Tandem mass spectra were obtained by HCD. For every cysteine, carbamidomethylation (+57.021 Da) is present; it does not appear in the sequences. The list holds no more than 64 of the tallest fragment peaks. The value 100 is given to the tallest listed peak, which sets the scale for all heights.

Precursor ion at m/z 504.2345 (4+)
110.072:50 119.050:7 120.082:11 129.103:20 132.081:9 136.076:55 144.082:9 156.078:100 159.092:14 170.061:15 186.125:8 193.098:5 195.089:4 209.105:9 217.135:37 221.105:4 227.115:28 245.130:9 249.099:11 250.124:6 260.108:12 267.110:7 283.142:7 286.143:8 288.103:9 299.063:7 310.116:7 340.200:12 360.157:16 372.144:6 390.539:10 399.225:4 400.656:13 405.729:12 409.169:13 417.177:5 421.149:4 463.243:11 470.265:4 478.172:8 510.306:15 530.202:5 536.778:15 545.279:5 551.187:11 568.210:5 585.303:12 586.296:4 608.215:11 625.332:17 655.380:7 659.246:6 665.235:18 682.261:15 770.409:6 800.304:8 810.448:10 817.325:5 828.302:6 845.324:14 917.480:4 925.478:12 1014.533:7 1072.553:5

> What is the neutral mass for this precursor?
2012.909 Da, i.e. (m/z − 1.00728) × 4.

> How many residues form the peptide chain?
18 residues in total.

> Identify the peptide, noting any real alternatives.
WEHGDGYPFDGKDGLLAH - 0.99

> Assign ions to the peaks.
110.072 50 immonium H
119.050 7 none
120.082 11 immonium F
129.103 20 none
132.081 9 none
136.076 55 immonium Y
144.082 9 none
156.078 100 y1+
159.092 14 immonium W
170.061 15 none
186.125 8 int. GK
193.098 5 none
195.089 4 int. HG
209.105 9 y2-H2O+
217.135 37 int. PF-CO
221.105 4 none
227.115 28 y2+
245.130 9 int. PF
249.099 11 int. EH-H2O
250.124 6 none
260.108 12 none
267.110 7 int. EH
283.142 7 none
286.143 8 int. DGL
288.103 9 none
299.063 7 none
310.116 7 int. HGD
340.200 12 y3+
360.157 16 int. PFD
372.144 6 none
390.539 10 y11+++
399.225 4 int. DGLL
400.656 13 none
405.729 12 y8++
409.169 13 none
417.177 5 int. PFDG
421.149 4 none
463.243 11 y9++
470.265 4 none
478.172 8 none
510.306 15 y5+
530.202 5 none
536.778 15 y10++
545.279 5 none
551.187 11 none
568.210 5 none
585.303 12 y11++
586.296 4 none
608.215 11 none
625.332 17 y6+
655.380 7 none
659.246 6 none
665.235 18 none
682.261 15 b6+
770.409 6 none
800.304 8 none
810.448 10 y8+
817.325 5 a7+
828.302 6 none
845.324 14 b7+
917.480 4 none
925.478 12 y9+
1014.533 7 none
1072.553 5 y10+